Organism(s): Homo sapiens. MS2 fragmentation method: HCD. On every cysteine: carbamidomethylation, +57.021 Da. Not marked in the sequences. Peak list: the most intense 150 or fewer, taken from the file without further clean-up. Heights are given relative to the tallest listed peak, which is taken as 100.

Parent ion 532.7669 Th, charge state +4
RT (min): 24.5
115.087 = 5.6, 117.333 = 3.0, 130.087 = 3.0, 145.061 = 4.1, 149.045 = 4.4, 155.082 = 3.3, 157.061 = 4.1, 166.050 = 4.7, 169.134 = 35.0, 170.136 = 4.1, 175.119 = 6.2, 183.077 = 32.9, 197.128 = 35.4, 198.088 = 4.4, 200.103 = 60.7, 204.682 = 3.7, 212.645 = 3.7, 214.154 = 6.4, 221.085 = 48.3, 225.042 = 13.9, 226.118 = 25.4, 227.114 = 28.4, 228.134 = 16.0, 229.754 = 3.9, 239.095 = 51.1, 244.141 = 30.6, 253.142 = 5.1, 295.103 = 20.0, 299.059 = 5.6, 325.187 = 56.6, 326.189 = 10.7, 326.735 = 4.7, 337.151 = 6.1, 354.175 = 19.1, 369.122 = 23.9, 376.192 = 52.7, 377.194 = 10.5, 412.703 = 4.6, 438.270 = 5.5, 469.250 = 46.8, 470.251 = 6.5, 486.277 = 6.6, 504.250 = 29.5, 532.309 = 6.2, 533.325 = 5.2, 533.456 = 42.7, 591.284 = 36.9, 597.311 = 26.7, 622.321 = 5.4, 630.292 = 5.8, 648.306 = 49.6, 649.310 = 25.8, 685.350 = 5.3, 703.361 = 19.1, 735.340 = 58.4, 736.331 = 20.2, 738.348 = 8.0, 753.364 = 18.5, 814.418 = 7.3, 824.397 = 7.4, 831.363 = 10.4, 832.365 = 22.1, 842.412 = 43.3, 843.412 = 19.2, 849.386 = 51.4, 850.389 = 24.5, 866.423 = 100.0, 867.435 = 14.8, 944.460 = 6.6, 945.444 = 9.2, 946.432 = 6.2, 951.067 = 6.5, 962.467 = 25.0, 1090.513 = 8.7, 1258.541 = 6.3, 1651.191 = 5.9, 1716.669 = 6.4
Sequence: SRPQQSSAPVQLNSGSQSNR, probability 0.99
Mods: none
Molecular formula: C84H142N32O33
Theoretical neutral mass: 2127.0417 Da
Precursor error: -1.5 ppm
Share of listed intensity explained: 59%
Bonds covered: 13 of 19
Peak identities:
int. SG: 145.06
int. PV-CO: 169.13
int. PV-CO 13C: 170.14
y1: 175.12
int. PV: 197.13
int. PQ: 226.12
b2-NH3: 227.11
int. VQ: 228.13
b2: 244.14
int. PVQ: 325.19
int. PVQ 13C: 326.19
int. PQQ: 354.18
y3: 376.19
y3 13C: 377.19
b8-H2O++: 412.70
int. PVQL: 438.27
b4: 469.25
b4 13C: 470.25
y4: 504.25
y5: 591.28
b5: 597.31
y6-H2O: 630.29
y6: 648.31
y6 13C: 649.31
y7: 735.34
b7-H2O: 753.36
a8: 814.42
b8-H2O: 824.40
y8-H2O: 831.36
b8: 842.41
b8 13C: 843.41
y8: 849.39
y8 13C: 850.39
y9-H2O: 944.46
y9-NH3: 945.44
y9: 962.47
y10: 1090.51